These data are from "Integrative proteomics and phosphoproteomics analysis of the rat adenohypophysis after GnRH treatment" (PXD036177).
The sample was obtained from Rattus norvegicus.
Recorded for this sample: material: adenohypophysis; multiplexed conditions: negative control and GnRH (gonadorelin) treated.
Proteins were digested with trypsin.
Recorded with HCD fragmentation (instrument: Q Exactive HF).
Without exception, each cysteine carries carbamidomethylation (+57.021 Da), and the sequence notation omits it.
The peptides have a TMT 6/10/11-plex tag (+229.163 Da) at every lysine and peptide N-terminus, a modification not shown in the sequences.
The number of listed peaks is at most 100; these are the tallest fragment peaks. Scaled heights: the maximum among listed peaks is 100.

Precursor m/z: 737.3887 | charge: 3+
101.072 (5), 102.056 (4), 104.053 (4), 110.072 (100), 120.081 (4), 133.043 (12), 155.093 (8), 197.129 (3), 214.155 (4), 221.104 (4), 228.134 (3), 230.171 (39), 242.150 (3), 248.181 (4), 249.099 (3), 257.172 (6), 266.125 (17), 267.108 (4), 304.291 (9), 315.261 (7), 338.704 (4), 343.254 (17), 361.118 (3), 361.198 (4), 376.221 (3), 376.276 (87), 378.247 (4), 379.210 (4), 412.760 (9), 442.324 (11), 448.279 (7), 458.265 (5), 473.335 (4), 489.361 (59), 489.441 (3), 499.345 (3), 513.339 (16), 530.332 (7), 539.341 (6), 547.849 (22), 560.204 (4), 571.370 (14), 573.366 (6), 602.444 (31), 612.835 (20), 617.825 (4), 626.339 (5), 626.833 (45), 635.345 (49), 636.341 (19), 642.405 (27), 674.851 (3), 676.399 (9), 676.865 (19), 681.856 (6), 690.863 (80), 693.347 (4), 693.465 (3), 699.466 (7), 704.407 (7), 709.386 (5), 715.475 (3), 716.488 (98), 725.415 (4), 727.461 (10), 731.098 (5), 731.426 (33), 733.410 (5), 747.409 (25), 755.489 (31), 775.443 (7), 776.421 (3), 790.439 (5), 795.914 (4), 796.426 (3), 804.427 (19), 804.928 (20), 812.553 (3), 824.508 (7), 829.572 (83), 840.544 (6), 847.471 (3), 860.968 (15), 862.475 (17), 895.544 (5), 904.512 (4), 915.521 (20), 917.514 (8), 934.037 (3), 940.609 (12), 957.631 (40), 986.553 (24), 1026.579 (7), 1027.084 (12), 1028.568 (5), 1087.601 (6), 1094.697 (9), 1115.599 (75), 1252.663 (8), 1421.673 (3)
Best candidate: VMLMASPSMEDLYHK, secure
Precursor mass error: +4.1 ppm; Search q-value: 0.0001; Order taken from the database: V1-L3, P7-E10
Matched peaks: 376.276 (y1), 513.339 (y2), 257.172 (y2++), 676.399 (y3), 338.704 (y3++), 904.512 (y5), 674.851 (y9++), 573.366 (b3), 704.407 (b4), 775.443 (b5), 862.475 (b6), 1421.673 (b11), 102.056 (imm E), 104.053 (imm M), 110.072 (imm H), 230.171 (tag ion)